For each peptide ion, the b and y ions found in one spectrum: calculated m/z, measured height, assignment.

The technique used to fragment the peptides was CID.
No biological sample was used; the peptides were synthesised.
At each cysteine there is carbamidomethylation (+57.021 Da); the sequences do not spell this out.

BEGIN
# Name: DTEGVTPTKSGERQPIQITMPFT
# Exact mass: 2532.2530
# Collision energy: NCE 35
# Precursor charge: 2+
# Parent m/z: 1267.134
m/z, rel_int, label
364.19, 5, y3
403.15, 36, b4
495.23, 44, y4
502.21, 66, b5
537.26, 8, b11^2
603.26, 79, b6
666.36, 46, y11^2
709.36, 43, y6
743.86, 18, b14^2
759.39, 5, y13^2
792.39, 53, b15^2
801.36, 39, b8
837.42, 45, y7
912.96, 192, b17^2
917.48, 8, y16^2
929.46, 16, b9
950.50, 13, y8
966.01, 187, y17^2
969.50, 137, b18^2
1016.49, 171, b10
1016.53, 171, y18^2
1020.02, 169, b19^2
1047.55, 109, y9
1073.51, 30, b11
1085.54, 652, b20^2
1094.58, 377, y20^2
1159.10, 186, y21^2
1175.61, 31, y10
1202.55, 195, b12
1207.60, 173, b22^2
1209.62, 1000, y22^2
END

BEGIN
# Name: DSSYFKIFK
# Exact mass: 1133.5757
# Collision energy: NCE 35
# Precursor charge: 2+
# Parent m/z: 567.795
m/z, rel_int, label
203.07, 6, b2
268.18, 1, y4^2
290.10, 12, b3
294.18, 46, y2
341.72, 3, y5^2
407.27, 36, y3
421.21, 3, b7^2
423.25, 56, y6^2
453.16, 6, b4
466.77, 108, y7^2
494.74, 5, b8^2
510.28, 1000, y8^2
535.36, 48, y4
600.23, 15, b5
682.43, 128, y5
728.33, 9, b6
841.41, 52, b7
845.49, 140, y6
932.52, 41, y7
988.48, 62, b8
1019.56, 1, y8
END

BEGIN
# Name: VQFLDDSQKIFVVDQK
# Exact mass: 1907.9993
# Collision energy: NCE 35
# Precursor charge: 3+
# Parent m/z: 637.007
m/z, rel_int, label
228.13, 68, b2
245.14, 1, y4^2
275.17, 25, y2
294.67, 2, y5^2
368.21, 3, y6^2
375.20, 25, b3
390.20, 11, y3
424.75, 2, y7^2
488.29, 12, b4
489.27, 26, y4
531.27, 17, b9^2
552.82, 3, y9^2
587.81, 66, b10^2
588.34, 66, y5
596.34, 24, y10^2
603.31, 13, b5
653.85, 25, y11^2
661.34, 18, b11^2
711.37, 51, y12^2
718.34, 10, b6
735.40, 73, y6
760.41, 21, b13^2
767.91, 133, y13^2
805.37, 2, b7
817.92, 26, b14^2
841.44, 1000, y14^2
848.49, 9, y7
881.95, 5, b15^2
905.47, 25, y15^2
933.43, 9, b8
976.58, 2, y8
1061.53, 17, b9
1104.64, 1, y9
1174.61, 8, b10
1191.67, 1, y10
1321.68, 2, b11
1421.73, 1, y12
1519.82, 1, b13
END

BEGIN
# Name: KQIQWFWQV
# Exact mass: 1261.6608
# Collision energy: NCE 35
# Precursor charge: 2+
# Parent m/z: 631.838
m/z, rel_int, label
246.14, 107, y2
257.16, 16, b2
370.24, 115, b3
416.23, 9, b6^2
432.22, 178, y3
498.30, 230, b4
509.27, 167, b7^2
573.30, 1000, b8^2
579.29, 195, y4
684.38, 349, b5
765.37, 195, y5
831.45, 397, b6
893.43, 91, y6
1006.51, 21, y7
1017.53, 388, b7
1134.57, 1, y8
1145.59, 37, b8
END

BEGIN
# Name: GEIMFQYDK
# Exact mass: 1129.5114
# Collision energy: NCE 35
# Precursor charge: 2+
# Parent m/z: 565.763
m/z, rel_int, label
187.07, 148, b2
262.14, 81, y2
277.13, 19, y4^2
300.16, 195, b3
416.19, 49, y6^2
425.20, 179, y3
431.20, 323, b4
472.73, 444, y7^2
537.25, 327, y8^2
553.26, 1000, y4
578.26, 62, b5
700.33, 615, y5
706.32, 960, b6
831.37, 580, y6
869.39, 198, b7
944.45, 425, y7
984.41, 118, b8
END

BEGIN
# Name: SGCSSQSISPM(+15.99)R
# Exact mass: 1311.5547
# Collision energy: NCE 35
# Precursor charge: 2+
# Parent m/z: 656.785
m/z, rel_int, label
305.09, 34, b3
322.15, 8, y2
392.12, 17, b4
417.71, 1, y7^2
419.21, 443, y3
461.23, 16, y8^2
479.16, 22, b5
506.24, 1000, y4
584.76, 97, y10^2
607.21, 79, b6
613.27, 15, y11^2
619.32, 123, y5
694.25, 40, b7
706.36, 228, y6
807.33, 262, b8
834.41, 98, y7
894.36, 193, b9
921.45, 81, y8
991.41, 14, b10
1008.48, 97, y9
1138.45, 26, b11
1168.51, 2, y10
END

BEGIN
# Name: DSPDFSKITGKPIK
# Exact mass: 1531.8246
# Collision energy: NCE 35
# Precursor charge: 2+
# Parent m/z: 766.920
m/z, rel_int, label
260.20, 4, y2
300.12, 7, b3
357.25, 121, y3
415.15, 16, b4
485.34, 12, y4
486.32, 15, y9^2
496.24, 6, b9^2
542.37, 61, y5
559.85, 146, y10^2
562.21, 34, b5
588.80, 6, b11^2
617.36, 41, y11^2
637.32, 13, b12^2
643.41, 129, y6
649.25, 28, b6
665.89, 635, y12^2
693.87, 58, b13^2
709.41, 1000, y13^2
756.50, 79, y7
777.34, 9, b7
884.59, 75, y8
890.43, 83, b8
971.62, 124, y9
991.47, 59, b9
1048.49, 19, b10
1118.69, 54, y10
1176.59, 161, b11
1233.72, 22, y11
1273.64, 7, b12
1330.77, 17, y12
1386.73, 21, b13
END